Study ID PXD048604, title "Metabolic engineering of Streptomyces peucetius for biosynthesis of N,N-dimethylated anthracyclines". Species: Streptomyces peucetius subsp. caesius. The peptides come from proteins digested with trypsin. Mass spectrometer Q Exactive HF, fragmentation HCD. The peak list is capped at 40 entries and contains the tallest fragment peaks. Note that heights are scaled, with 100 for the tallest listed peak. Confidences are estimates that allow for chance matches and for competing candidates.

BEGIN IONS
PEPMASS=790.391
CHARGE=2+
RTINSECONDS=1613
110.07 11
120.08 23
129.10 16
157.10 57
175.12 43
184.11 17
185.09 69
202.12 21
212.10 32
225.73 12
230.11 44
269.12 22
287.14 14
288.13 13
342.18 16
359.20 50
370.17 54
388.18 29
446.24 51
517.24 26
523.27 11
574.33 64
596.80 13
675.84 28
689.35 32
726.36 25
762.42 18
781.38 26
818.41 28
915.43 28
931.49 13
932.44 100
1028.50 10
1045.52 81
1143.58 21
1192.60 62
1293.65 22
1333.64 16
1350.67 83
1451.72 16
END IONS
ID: [+57.0215]-ATGTFLNEDKSPSR
Conf.: 0.90
Molecular formula: C66H106N20O25 | Monoisotopic mass: 1578.7638 Da | Share of listed intensity explained: 91% | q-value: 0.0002 | Order taken from the database: P12-S13
Interpreted peaks: y1 = 175.12 | y3 = 359.20 | y4 = 446.24 | y5 = 574.33 | y6 = 689.35 | y7 = 818.41 | y8 = 932.44 | y9 = 1045.52 | y9^2 = 523.27 | y10 = 1192.60 | y10^2 = 596.80 | y11 = 1293.65 | y12 = 1350.67 | y12^2 = 675.84 | y13 = 1451.72 | y13^2 = 726.36 | b2 = 230.11 | b3 = 287.14 | b4 = 388.18 | y3-NH3 = 342.18 | y8-NH3 = 915.43 | y9-NH3 = 1028.50 | y12-NH3 = 1333.64 | b2-H2O = 212.10 | b3-H2O = 269.12 | b4-H2O = 370.17 | b5-H2O = 517.24 | a2 = 202.12 | prec-H2O^2 = 781.38 | int SP-CO = 157.10 | int SP = 185.09 | imm(F) = 120.08